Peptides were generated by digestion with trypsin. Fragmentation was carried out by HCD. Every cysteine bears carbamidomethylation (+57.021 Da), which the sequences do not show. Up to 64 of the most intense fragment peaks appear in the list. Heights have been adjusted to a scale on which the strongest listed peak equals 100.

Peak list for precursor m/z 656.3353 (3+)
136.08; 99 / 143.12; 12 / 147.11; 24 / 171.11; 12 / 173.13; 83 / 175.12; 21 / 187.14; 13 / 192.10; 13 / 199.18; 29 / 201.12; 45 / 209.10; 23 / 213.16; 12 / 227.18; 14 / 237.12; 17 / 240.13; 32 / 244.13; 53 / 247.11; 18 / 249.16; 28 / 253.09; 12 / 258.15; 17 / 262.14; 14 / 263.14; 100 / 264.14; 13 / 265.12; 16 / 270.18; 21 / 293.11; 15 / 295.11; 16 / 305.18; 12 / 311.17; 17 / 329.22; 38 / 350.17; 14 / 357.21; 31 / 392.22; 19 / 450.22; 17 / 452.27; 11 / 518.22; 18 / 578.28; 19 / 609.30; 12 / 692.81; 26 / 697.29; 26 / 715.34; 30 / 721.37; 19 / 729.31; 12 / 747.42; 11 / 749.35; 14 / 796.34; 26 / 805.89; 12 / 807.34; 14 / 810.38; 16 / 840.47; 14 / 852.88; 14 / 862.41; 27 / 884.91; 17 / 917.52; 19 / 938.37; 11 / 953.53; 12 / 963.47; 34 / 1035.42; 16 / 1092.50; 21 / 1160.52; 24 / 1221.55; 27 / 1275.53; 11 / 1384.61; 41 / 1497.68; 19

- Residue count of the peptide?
  17 residues long.

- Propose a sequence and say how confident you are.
  - ISGVILYEETFHQSTDK, 0.90

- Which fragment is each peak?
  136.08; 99 imm. Y / 143.12; 12 unassigned / 147.11; 24 y(1) / 171.11; 12 unassigned / 173.13; 83 a(2) / 175.12; 21 unassigned / 187.14; 13 unassigned / 192.10; 13 unassigned / 199.18; 29 int IL-CO / 201.12; 45 b(2) / 209.10; 23 unassigned / 213.16; 12 int VI / 227.18; 14 int IL / 237.12; 17 unassigned / 240.13; 32 b(3)-H2O / 244.13; 53 y(2)-H2O / 247.11; 18 unassigned / 249.16; 28 unassigned / 253.09; 12 unassigned / 258.15; 17 b(3) / 262.14; 14 y(2) / 263.14; 100 unassigned / 264.14; 13 unassigned / 265.12; 16 int YE-CO / 270.18; 21 int GVI / 293.11; 15 int YE / 295.11; 16 unassigned / 305.18; 12 unassigned / 311.17; 17 unassigned / 329.22; 38 a(4) / 350.17; 14 unassigned / 357.21; 31 b(4) / 392.22; 19 unassigned / 450.22; 17 y(4) / 452.27; 11 unassigned / 518.22; 18 unassigned / 578.28; 19 y(5) / 609.30; 12 unassigned / 692.81; 26 y(11) 2+ / 697.29; 26 unassigned / 715.34; 30 y(6) / 721.37; 19 unassigned / 729.31; 12 unassigned / 747.42; 11 unassigned / 749.35; 14 y(12) 2+ / 796.34; 26 unassigned / 805.89; 12 y(13) 2+ / 807.34; 14 unassigned / 810.38; 16 unassigned / 840.47; 14 unassigned / 852.88; 14 unassigned / 862.41; 27 y(7) / 884.91; 17 unassigned / 917.52; 19 unassigned / 938.37; 11 unassigned / 953.53; 12 unassigned / 963.47; 34 y(8) / 1035.42; 16 unassigned / 1092.50; 21 y(9) / 1160.52; 24 unassigned / 1221.55; 27 y(10) / 1275.53; 11 unassigned / 1384.61; 41 y(11) / 1497.68; 19 y(12)

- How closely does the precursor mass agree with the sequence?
  The mass error is +8.0 ppm, as the calculated m/z is 656.3301.

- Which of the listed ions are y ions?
  y1, y2, y4, y5, y6, y7, y8, y9, y10, y11, y12 and y13.

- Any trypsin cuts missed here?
  Count: 0.

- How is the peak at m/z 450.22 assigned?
  m/z 450.22 is labelled y(4), which refers to the last 4 residues (STDK), charge 1+.